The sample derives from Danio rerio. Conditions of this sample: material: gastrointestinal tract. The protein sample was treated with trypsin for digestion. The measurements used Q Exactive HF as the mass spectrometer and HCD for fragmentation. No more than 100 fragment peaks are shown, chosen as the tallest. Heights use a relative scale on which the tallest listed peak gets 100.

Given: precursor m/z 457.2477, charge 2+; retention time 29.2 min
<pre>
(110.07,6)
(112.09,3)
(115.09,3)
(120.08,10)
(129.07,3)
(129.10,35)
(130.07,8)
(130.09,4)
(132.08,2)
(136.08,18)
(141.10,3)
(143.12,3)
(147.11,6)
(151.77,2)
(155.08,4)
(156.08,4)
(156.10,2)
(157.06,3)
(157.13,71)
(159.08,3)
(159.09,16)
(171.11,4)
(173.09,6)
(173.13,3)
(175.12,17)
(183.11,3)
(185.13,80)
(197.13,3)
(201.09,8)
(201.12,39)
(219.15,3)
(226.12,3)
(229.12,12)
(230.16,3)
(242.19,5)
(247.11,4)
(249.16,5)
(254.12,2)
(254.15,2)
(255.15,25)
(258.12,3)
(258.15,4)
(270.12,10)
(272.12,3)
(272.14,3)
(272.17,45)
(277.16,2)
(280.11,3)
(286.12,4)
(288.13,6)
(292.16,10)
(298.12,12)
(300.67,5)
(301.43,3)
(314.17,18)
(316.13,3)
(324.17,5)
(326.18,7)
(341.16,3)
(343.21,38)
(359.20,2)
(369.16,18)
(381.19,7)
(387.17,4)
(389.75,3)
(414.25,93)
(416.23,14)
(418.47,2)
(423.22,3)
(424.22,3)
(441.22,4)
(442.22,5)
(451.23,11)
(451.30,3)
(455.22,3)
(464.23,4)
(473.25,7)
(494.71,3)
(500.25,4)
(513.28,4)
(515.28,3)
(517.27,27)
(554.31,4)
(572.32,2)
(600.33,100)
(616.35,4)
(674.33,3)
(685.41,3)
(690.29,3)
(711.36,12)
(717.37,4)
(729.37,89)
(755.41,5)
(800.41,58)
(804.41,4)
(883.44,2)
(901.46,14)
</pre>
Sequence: LAEWAAPR
Certainty: 99%
Modified residues: none
Share of listed intensity explained: 65%
Backbone bonds with an ion: 7 of 7
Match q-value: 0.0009
Protein: Aldehyde dehydrogenase family 3 member A2a isoform X1 (aldh3a2a, A0A8M3ASN0)
Residues: 79-86
Protein's organism: Danio rerio
Observed mass: 912.481 Da
Residues the ladder does not order: none
Peaks accounted for: 112.09 Imm-R-NH3; 157.13 a2; 159.09 Imm-W; 173.09 internal AE-CO; 175.12 y1; 185.13 b2; 201.09 internal AE; 255.15 y2-NH3; 258.12 internal WA; 272.17 y2; 288.13 internal EW-CO; 292.16 y5-NH3^2; 298.12 internal EW-H2O; 300.67 y5^2; 314.17 b3; 316.13 internal EW; 326.18 y3-NH3; 343.21 y3; 369.16 internal AEW-H2O; 387.17 internal AEW; 414.25 y4; 500.25 b4; 600.33 y5; 711.36 y6-H2O; 729.37 y6; 800.41 y7